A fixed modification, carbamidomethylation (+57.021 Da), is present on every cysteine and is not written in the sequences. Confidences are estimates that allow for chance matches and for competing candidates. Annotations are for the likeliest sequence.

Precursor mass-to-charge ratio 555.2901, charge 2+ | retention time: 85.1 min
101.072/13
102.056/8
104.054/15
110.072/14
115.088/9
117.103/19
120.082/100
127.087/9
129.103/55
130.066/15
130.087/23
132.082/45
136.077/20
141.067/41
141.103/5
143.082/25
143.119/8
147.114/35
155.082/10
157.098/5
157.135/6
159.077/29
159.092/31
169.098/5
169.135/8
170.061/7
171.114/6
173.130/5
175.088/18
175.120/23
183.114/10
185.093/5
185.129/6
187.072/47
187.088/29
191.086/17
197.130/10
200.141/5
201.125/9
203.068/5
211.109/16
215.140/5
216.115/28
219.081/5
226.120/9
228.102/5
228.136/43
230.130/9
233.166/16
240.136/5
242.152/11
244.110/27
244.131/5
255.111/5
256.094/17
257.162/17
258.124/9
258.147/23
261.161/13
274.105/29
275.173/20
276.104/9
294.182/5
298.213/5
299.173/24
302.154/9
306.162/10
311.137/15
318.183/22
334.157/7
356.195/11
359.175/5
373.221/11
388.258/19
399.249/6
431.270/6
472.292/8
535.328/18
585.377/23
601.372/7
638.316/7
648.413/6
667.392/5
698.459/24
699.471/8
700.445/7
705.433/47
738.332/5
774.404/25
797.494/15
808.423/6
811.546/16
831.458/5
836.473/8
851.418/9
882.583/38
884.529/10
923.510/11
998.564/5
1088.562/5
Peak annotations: 101.07 immonium Q, 104.05 immonium M, 120.08 immonium F, 129.10 y1-18, 130.09 y1-17, 147.11 y1, 159.08 a2, 187.07 b2, 256.09 b3-18, 257.16 y2-18, 258.15 y2-17, 274.11 b3, 275.17 y2, 276.10 SMG internal, 302.15 MGL internal, 318.18 GLF internal, 388.26 y3, 431.27 GLFL internal, 535.33 y4, 648.41 y5, 705.43 y6, 836.47 y7, 923.51 y8
Plausible peptides:
1) ADSMGLFLQK (almost certain)
Modifications: none; Elemental formula: C49H80N12O15S; Monoisotopic mass: 1108.5587 Da; Share of listed intensity explained: 37%; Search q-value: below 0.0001; Source protein: Squalene synthase ERG9 (ERG9, A0A1D8PI71); Organism: Candida albicans; Neutral mass: 1108.566 Da; Order not fixed by the main ion series: A1-D2

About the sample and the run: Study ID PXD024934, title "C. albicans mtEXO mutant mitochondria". The biological source of the sample is Candida albicans. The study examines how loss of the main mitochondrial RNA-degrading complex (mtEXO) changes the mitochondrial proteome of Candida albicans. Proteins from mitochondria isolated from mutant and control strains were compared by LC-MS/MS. enzyme=trypsin. MS instrument: LTQ Orbitrap Elite | fragmentation: HCD.